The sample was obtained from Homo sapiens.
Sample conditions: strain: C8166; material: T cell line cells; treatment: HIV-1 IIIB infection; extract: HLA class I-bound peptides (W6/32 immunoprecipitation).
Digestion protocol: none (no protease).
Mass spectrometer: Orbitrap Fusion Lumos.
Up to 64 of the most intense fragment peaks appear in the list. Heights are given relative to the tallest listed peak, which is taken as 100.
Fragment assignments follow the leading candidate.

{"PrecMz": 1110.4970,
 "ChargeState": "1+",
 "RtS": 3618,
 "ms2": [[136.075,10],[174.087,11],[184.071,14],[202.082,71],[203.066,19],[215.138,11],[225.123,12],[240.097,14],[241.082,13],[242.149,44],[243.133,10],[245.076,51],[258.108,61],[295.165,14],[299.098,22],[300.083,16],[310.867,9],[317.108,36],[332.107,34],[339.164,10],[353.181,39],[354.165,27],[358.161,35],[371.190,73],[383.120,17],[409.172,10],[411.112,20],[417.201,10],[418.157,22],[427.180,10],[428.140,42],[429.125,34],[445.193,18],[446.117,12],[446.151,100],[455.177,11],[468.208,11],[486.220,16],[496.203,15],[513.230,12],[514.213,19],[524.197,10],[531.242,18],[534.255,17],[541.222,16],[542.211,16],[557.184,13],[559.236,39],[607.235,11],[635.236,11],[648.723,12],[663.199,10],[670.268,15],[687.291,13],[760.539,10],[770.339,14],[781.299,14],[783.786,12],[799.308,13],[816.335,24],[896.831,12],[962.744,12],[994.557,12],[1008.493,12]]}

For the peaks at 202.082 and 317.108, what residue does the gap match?
The observed gap, 115.026, agrees with the residue mass of aspartate (D), 115.027.

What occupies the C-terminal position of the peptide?
It is tyrosine (Y).

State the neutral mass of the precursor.
1109.490 Da; that is (m/z − 1.00728) times 1.

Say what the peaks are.
y2 295.165, b2 202.082, b3 317.108, b4 446.151, b5 559.236, b6 687.291, b7 816.335, y4-H2O 534.255, b4-H2O 428.140, b4-NH3 429.125, b5-H2O 541.222, b5-NH3 542.211, b6-NH3 670.268, b7-NH3 799.308, a2 174.087, a4 418.157, a5 531.242, internal SDE 332.107, internal ELQ-H2O 353.181, internal DEL 358.161, internal ELQ 371.190, internal SDEL 445.193, internal DELQ 486.220, imm. Y 136.075

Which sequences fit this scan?
* NSDELQELY (99%)

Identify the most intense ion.
The peak at m/z 446.151 is the ion b4, which here means the first 4 residues (NSDE), charge 1+.